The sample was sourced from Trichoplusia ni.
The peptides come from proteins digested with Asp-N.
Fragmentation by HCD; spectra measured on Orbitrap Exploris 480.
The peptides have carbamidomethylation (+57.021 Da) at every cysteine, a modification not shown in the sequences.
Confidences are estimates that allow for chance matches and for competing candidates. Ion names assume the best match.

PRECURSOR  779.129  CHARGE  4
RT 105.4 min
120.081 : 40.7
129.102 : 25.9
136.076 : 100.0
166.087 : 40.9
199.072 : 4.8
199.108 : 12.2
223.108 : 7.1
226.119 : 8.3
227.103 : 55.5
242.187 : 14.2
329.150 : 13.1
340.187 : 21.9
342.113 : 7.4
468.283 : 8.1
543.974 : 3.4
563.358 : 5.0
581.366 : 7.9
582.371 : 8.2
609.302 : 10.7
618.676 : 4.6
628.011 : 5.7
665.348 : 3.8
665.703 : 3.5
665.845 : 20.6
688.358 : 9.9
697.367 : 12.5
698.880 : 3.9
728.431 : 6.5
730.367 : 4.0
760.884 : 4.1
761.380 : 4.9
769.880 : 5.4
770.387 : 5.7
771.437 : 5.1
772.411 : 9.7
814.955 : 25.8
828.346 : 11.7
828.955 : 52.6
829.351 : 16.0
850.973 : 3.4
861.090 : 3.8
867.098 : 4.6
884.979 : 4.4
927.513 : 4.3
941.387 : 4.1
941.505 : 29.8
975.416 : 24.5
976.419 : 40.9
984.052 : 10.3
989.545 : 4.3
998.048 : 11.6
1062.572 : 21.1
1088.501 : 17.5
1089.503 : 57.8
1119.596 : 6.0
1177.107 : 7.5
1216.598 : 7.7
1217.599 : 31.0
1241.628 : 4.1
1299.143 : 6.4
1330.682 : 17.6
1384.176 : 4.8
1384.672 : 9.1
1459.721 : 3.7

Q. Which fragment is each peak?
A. {"136.076": "Imm-Y", "828.955": "b13++", "166.087": "y1", "120.081": "Imm-F", "941.505": "b15++", "1062.572": "b17++", "329.150": "y2", "998.048": "b16++", "772.411": "b12++", "1384.672": "b23-NH3++", "1177.107": "b19++", "1299.143": "b21++", "1119.596": "b18++", "628.011": "b15+++", "1384.176": "b23-H2O++", "989.545": "b16-NH3++", "1241.628": "b20++", "698.880": "b11++", "665.703": "b16+++"}

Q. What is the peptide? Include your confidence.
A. DWNNLLRRKAEFIPQLENDEDTSYF
Confidence: near certain

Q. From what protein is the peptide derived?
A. non-specific serine/threonine protein kinase (LOC113498080, A0A7E5VZN1), residues 745 to 769.

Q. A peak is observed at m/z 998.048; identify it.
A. m/z 998.048 represents b16++, namely the first 16 residues (DWNNLLRRKAEFIPQL), charge 2+.